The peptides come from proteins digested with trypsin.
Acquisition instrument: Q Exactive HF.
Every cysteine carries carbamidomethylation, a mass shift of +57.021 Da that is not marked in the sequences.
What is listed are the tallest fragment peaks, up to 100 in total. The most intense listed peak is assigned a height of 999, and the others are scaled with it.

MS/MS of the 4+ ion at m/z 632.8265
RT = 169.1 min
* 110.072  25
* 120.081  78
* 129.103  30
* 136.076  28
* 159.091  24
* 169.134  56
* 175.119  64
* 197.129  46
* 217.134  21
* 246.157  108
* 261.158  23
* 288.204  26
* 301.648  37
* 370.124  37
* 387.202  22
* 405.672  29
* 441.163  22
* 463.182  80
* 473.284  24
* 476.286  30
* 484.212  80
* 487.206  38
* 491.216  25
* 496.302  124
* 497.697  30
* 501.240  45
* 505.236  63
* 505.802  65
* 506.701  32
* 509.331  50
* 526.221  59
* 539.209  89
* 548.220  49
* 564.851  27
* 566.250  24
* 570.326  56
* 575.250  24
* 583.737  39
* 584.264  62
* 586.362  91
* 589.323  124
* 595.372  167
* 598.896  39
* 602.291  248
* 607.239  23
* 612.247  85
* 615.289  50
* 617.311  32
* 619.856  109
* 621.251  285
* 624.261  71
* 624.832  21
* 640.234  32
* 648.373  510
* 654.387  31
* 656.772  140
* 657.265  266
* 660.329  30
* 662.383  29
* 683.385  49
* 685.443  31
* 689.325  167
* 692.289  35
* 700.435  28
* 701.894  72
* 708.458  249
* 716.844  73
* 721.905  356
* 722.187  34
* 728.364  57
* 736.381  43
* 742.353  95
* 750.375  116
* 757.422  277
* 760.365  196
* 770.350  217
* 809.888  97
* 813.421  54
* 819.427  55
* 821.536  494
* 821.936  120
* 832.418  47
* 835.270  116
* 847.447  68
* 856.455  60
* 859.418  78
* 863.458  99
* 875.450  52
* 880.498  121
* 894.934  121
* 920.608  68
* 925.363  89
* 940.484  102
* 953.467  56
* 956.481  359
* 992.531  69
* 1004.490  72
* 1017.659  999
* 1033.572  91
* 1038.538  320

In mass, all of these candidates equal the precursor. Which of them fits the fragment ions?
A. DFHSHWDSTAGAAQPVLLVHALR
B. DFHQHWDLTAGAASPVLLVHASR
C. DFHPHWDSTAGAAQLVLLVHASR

The answer is A. b and y ions that find a matching peak: 17 for A, 3 for B and 2 for C.

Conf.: 0.99
Identified fragments: immonium H 110.072, immonium F 120.081, immonium W 159.091, y1 175.119, y2 288.204, b6++ 405.672, b7++ 463.182, y4 496.302, b8-H2O++ 497.697, b8++ 506.701, y9++ 509.331, b9-H2O++ 548.220, y10-NH3++ 564.851, b10-H2O++ 583.737, y5 595.372, b11-H2O++ 612.247, b11++ 621.251, b5 624.261, b12++ 656.772, b13++ 692.289, y6 708.458, y7 821.536, y8 920.608, b7 925.363, y9 1017.659